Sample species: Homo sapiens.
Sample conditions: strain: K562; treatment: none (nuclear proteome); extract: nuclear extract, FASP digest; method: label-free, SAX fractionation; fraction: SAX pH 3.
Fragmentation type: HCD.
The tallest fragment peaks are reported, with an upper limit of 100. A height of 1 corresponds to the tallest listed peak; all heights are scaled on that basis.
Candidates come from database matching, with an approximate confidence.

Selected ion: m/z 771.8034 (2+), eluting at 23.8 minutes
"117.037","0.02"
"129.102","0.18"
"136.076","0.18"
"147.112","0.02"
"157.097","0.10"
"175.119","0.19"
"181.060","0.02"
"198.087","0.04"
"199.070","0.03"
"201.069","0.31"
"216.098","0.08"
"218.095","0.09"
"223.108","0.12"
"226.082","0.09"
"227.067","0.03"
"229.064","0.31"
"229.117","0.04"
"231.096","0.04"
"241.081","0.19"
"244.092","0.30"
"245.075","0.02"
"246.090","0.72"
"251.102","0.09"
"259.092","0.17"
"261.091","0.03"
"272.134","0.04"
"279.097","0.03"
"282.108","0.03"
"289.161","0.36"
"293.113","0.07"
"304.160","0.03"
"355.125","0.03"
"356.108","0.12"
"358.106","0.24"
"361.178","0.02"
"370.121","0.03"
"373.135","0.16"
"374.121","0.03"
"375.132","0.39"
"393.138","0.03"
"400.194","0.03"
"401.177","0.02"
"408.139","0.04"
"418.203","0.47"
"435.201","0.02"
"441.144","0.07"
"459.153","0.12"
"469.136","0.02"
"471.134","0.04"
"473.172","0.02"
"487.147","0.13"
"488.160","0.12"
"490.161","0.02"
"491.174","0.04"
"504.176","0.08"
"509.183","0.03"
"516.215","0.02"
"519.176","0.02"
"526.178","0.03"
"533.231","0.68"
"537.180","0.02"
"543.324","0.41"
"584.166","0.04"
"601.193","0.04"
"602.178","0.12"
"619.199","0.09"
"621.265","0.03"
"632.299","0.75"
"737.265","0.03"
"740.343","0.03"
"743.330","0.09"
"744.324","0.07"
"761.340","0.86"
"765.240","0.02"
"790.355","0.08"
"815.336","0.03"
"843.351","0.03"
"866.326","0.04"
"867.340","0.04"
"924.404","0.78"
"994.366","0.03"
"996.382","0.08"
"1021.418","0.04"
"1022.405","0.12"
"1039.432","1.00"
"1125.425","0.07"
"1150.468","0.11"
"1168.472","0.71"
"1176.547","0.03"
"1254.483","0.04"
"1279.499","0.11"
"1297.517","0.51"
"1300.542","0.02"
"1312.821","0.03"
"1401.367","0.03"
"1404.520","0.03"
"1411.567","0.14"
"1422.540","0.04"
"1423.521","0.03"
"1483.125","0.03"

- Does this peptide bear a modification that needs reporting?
  No, there is none to report.

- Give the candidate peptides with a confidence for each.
  MNEEDYEVDENR
Match confidence: 99%

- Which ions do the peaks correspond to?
  y8 1039.432 | y6 761.340 | y7 924.404 | y5 632.299 | b2 246.090 | y9 1168.472 | y4 533.231 | y10 1297.517 | y3 418.203 | b3 375.132 | y2 289.161 | b2-NH3 229.064 | internal-NE 244.092 | b3-NH3 358.106 | y1 175.119 | internal-EE-H2O 241.081 | Imm-Y 136.076 | internal-EE 259.092 | internal-NEE 373.135 | y11 1411.567 | b4-NH3 487.147 | internal-EED-H2O 356.108 | y8-NH3 1022.405 | internal-NEED 488.160 | b5-NH3 602.178 | y10-H2O 1279.499 | y9-H2O 1150.468 | y6-H2O 743.330 | b5 619.199 | a2 218.095 | internal-NE-H2O 226.082 | internal-DY-CO 251.102 | b4 504.176 | internal-NE-CO 216.098 | internal-YE 293.113 | internal-EDY 408.139 | internal-EE-CO 231.096 | b5-H2O 601.193 | internal-EV 229.117 | y8-H2O 1021.418 | y2-NH3 272.134 | y3-H2O 400.194 | internal-EED 374.121 | internal-NEE-H2O 355.125 | internal-ED-H2O 227.067 | internal-DY 279.097 | internal-ED 245.075 | b6-NH3 765.240 | y3-NH3 401.177 | internal-EEDY 537.180

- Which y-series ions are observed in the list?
  y1, y2, y3, y4, y5, y6, y7, y8, y9, y10 and y11.

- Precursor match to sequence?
  Calc. m/z 771.8043, error -1.1 ppm.

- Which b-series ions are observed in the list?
  b2, b3, b4 and b5.